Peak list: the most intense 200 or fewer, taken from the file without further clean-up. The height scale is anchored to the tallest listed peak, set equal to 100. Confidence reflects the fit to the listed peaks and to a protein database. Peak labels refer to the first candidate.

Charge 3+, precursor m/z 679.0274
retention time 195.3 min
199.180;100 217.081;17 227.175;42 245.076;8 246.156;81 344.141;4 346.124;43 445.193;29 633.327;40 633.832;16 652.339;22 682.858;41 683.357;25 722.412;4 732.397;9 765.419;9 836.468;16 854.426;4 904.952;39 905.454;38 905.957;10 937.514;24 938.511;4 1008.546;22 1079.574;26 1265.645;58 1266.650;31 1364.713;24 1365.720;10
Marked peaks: y2 +AR at 246.16; y5 +YKD at 652.34; y6 +L at 765.42; y7 +A at 836.47; y8 +T at 937.51; y9 +A at 1008.55; y10 +A at 1079.57; y12 +GE at 1265.65; y12++ at 633.33; y13 +V at 1364.71; y13++ at 682.86; y14++ +V at 732.40; y16++ +DE at 854.43; y17++ +T at 904.95; b2 +IL at 227.18; a2 at 199.18; internal TD at 217.08; internal DE at 245.08; internal DEV at 344.14; internal TDE at 346.12; internal TDEV at 445.19; y12++ isotope at 633.83; y13++ isotope at 683.36; y17++ isotope at 905.45; y17++ 2nd isotope at 905.96; y8 isotope at 938.51; y12 isotope at 1266.65; y13 isotope at 1365.72
Peptide: ILTDEVVGEAATALYKDAR (confidence 0.99)
Modified residues: none
Elemental formula: C89H147N23O31
Intensity explained: 99%
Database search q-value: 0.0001
Taxon: Pseudomonas putida
Neutral mass: 2034.060 Da
Order not fixed by the main ion series: D4-E5, G8-E9, Y15-D17, A18-R19

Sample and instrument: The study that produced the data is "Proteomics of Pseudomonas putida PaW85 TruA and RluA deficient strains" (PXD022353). Origin (species): Pseudomonas putida KT2440. Sample details: strain: PaW85 (KT2440 isogenic); material: whole cells; genotype: truA deletion; medium: M9 glucose + casamino acids; time: mid-log phase. Digestion of the proteins employed trypsin. Acquisition instrument: LTQ Orbitrap XL.